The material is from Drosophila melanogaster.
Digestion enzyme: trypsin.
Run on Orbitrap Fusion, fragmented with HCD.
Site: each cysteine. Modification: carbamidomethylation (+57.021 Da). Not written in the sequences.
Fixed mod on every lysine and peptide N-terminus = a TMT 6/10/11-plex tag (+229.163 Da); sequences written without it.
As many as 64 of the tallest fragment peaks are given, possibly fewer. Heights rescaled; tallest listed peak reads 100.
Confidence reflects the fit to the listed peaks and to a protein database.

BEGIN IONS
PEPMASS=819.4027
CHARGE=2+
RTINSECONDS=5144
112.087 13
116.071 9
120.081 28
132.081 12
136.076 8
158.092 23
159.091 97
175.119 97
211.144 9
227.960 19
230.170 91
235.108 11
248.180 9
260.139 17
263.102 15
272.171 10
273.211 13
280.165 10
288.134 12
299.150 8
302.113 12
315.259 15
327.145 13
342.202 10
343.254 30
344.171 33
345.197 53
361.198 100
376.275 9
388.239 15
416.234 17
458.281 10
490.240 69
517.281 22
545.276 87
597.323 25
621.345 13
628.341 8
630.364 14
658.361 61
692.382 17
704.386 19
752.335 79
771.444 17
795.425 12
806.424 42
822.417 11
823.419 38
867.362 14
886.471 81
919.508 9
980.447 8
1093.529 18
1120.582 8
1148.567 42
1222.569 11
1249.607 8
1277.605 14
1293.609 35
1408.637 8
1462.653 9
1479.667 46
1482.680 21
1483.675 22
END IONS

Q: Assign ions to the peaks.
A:
y1 +R	175.12
y2 +W	361.20
y3 +E	490.24
y5 +FD	752.34
y6 +D	867.36
y7 +L	980.45
y8 +L	1093.53
y9 +E	1222.57
y10 +A	1293.61
b1 +D	345.20
b2 +A	416.23
b3 +E	545.28
b4 +L	658.36
b5 +L	771.44
b6 +D	886.47
b8 +FD	1148.57
b9 +E	1277.61
y1-NH3	158.09
y2-NH3	344.17
a2	388.24
a3	517.28
a4	630.36
a9	1249.61
int(DF-CO)	235.11
int(DF)	263.10
int(LLD)	342.20
immonium R-NH3	112.09
immonium F	120.08
immonium W	159.09
intact tag	230.17

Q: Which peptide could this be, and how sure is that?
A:
#1 DAELLDFDEWR, 0.99

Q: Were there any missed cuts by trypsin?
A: Count: 0.

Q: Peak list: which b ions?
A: b1, b2, b3, b4, b5, b6, b8 and b9.